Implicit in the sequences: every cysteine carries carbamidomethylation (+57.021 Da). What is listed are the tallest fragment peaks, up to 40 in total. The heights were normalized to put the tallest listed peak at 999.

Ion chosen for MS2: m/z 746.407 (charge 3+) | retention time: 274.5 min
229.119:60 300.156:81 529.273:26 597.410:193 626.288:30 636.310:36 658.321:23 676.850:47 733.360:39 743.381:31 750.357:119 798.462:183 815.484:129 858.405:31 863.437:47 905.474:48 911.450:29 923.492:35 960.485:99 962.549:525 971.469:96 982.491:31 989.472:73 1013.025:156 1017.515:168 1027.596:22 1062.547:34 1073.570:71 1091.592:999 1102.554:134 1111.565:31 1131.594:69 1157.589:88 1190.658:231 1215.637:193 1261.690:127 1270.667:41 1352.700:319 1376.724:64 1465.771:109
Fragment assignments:
y5: 529.273
y6: 658.321
y8: 989.472
y9: 1102.554
y10: 1215.637
y11: 1352.700
y11^2: 676.850
y12: 1465.771
y16^2: 905.474
y19^2: 1013.025
y20^2: 1062.547
y8-H2O: 971.469
Interpretation: IVGSASGSLIHLLW(diox)LEAGPER, probability 85%
PTMs: dioxidation on W14 | Formula: C100H161N27O31 | Calculated mass: 2236.1852 Da | Explained intensity: 26% | Organism: Toxoplasma gondii | Residues whose order the peaks leave open: G3-A5, S6-L9, W14-L15, A17-R21

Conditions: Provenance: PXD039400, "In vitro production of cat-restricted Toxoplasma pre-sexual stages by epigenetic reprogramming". The study's record names Homo sapiens and Toxoplasma gondii RH. Conditions of this sample: strain: RH AP2XII-1 mAID / AP2XI-2 mAID; material: infected human foreskin fibroblast cells; genotype: AP2XII-1 and AP2XI-2 conditional double knockdown (auxin-inducible degron); treatment: indole-3-acetic acid (AP2 depletion); time: 48 h; medium: DMEM with 10% fetal bovine serum. Protease for the digest: trypsin. Recorded on Q Exactive HF.